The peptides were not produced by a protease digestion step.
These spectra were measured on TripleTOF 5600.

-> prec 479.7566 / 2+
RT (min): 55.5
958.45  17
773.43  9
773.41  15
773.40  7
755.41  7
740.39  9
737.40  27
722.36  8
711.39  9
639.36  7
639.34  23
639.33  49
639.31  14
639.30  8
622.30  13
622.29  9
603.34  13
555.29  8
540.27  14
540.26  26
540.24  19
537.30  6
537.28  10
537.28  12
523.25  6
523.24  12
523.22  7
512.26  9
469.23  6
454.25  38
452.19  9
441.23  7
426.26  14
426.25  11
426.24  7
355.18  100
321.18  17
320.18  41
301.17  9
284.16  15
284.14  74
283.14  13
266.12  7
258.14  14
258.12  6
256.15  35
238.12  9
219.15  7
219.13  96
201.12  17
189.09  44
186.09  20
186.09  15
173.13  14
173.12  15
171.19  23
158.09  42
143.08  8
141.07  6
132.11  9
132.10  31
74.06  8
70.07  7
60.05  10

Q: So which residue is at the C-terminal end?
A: Leucine or isoleucine (L/I)

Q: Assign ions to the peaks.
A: y1 +L at 132.10, y2 +S at 219.13, y3 +T at 320.18, y7 at 773.41, b2 +NA at 186.09, b3 +P at 283.14, b4 +W at 469.23, b5 +A at 540.26, b6 +V at 639.33, y2-H2O at 201.12, y7-H2O at 755.41, b3-NH3 at 266.12, b4-NH3 at 452.19, b5-NH3 at 523.24, b6-NH3 at 622.30, b7-H2O at 722.36, a2 at 158.09, a4 at 441.23, a5 at 512.26, internal APW at 355.18, internal PWAV at 454.25, internal PWAVT at 555.29, immonium P at 70.07

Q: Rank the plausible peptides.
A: {"NAPWAVTSL": "secure, 99%"}

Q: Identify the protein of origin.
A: Cholinesterase (BCHE, P06276), residues 256 to 264.

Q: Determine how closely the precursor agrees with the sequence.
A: Theoretical m/z = 479.7533, thus error = +6.9 ppm.